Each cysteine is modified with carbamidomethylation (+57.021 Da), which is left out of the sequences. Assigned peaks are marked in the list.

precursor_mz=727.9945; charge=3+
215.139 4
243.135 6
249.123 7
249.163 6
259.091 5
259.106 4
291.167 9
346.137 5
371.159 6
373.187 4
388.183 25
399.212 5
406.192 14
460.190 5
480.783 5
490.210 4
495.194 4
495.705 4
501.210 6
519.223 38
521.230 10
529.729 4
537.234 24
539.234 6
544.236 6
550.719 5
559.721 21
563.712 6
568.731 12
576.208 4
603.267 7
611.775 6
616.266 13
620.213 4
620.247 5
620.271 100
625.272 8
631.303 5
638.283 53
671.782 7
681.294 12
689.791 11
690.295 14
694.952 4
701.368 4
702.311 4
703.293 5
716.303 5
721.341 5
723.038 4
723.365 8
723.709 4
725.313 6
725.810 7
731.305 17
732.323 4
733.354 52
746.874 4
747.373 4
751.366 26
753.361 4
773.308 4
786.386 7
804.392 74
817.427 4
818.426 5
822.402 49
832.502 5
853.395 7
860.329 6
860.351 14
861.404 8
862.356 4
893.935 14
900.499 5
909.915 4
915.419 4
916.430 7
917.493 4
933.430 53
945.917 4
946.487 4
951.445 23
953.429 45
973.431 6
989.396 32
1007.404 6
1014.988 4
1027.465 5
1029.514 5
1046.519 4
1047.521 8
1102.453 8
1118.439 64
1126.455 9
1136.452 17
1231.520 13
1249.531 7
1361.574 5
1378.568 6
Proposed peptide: none found
Neutral mass: 2180.962 Da

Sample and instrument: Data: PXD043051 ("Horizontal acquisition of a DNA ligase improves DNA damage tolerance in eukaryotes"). Derived from Adineta vaga. The sample: material: whole animal soluble protein extract. Proteins were cut into peptides with trypsin. The instrument in this experiment was timsTOF Pro.